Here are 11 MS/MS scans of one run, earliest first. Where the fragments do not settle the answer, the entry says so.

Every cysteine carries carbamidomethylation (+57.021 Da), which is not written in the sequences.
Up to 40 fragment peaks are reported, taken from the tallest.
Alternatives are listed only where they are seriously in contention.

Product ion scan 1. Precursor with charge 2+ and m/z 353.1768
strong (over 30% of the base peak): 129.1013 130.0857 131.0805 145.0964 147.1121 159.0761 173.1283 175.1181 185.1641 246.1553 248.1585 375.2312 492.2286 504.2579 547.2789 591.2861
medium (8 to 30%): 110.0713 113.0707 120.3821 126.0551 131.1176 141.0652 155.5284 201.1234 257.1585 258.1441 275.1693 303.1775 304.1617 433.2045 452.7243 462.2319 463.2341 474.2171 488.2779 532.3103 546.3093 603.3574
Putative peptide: unknown

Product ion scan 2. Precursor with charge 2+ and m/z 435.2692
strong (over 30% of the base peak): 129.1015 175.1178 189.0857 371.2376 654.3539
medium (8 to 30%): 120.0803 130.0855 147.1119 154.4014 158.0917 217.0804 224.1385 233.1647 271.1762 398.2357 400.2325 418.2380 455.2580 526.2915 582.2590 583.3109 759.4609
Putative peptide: unidentified

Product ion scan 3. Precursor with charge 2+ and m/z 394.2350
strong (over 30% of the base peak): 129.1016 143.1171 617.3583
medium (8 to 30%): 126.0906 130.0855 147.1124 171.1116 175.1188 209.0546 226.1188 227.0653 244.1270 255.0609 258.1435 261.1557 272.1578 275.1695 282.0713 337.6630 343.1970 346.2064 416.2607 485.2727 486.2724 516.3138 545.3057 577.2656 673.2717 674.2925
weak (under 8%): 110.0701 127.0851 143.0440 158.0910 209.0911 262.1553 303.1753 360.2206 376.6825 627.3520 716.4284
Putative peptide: unknown

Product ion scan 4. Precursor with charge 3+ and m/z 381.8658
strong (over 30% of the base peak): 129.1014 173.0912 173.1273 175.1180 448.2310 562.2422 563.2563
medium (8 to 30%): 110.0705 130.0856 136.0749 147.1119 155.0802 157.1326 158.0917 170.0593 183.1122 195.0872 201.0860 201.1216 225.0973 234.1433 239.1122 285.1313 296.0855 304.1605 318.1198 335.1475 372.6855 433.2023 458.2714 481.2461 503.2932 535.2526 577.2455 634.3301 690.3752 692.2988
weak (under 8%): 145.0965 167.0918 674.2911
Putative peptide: not identified

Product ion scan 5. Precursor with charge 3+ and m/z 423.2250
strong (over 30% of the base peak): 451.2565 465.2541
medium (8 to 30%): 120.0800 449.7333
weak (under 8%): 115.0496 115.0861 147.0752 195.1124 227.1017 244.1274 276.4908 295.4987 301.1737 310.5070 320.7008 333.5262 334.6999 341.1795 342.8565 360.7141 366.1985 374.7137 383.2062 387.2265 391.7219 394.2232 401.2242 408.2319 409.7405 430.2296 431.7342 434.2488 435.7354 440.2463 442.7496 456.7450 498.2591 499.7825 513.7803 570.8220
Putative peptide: no confident match

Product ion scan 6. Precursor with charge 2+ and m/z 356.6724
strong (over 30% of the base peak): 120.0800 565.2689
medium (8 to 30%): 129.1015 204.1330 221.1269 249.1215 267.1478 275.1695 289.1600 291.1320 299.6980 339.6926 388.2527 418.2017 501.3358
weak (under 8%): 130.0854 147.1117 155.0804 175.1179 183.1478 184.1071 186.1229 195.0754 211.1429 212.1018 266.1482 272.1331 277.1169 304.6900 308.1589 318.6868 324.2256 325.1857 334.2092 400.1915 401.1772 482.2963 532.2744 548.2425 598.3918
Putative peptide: no reliable match
Seems to contain ions of: NPLIAGK, charge 2, m/z 356.72; its peaks: y1 147.1117, y2 204.1330, b2 212.1018, y3 275.1695, b3 325.1857, y4 388.2527, y5 501.3358, y6 598.3918

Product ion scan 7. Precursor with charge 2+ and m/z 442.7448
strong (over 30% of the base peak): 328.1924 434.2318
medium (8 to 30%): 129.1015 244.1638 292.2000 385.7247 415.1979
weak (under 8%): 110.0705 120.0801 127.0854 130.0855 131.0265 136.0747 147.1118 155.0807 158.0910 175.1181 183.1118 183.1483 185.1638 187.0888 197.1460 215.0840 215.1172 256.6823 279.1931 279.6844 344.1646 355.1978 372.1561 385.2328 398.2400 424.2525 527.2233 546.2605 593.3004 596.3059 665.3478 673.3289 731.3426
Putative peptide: no peptide assigned

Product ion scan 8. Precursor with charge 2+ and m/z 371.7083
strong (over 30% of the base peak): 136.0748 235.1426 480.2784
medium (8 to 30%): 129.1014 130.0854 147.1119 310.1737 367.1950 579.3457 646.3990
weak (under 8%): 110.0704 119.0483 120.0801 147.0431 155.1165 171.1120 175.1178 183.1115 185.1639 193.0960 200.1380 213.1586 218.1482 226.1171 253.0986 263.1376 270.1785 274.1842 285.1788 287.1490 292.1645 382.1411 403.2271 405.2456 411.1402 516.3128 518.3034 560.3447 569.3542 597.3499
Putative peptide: not identified

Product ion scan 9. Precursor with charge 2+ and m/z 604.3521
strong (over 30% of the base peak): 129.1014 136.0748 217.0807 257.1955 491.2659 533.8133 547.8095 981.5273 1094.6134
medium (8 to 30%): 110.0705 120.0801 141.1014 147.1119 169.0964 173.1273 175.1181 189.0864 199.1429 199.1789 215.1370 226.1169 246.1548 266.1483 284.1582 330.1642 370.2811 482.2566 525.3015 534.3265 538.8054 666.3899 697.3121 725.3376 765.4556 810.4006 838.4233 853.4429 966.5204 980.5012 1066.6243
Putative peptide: no confident match

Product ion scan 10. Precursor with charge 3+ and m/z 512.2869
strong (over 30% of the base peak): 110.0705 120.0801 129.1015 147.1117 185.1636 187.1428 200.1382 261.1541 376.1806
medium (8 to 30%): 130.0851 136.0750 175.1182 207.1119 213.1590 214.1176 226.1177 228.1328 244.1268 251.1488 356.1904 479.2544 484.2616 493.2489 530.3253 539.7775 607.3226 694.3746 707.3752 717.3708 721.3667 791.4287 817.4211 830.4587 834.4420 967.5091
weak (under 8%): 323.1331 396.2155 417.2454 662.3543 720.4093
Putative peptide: no confident match

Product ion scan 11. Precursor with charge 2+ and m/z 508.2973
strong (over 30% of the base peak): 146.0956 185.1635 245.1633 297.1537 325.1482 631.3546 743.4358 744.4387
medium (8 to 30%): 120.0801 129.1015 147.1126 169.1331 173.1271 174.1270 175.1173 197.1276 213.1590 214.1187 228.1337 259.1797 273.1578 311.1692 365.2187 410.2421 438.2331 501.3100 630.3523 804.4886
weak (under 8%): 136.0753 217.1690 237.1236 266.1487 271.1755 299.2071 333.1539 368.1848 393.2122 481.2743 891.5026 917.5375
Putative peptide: no reliable match

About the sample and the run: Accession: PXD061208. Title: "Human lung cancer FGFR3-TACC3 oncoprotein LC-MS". Derived from Homo sapiens. The study looks for interaction partners that may mediate oncogenesis driven by the FGFR3-TACC3 fusion in lung cancer. FLAG immunoprecipitates from A549 cells expressing FGFR3 or one of two FGFR3-TACC3 fusion variants (FTS, FTL) were analysed by label-free quantitative proteomics. The sample: strain: A549; material: cell lysate immunoprecipitate; extract: anti-FLAG immunoprecipitation. Proteolysis was carried out with trypsin. Acquisition: HCD on Orbitrap Exploris 480.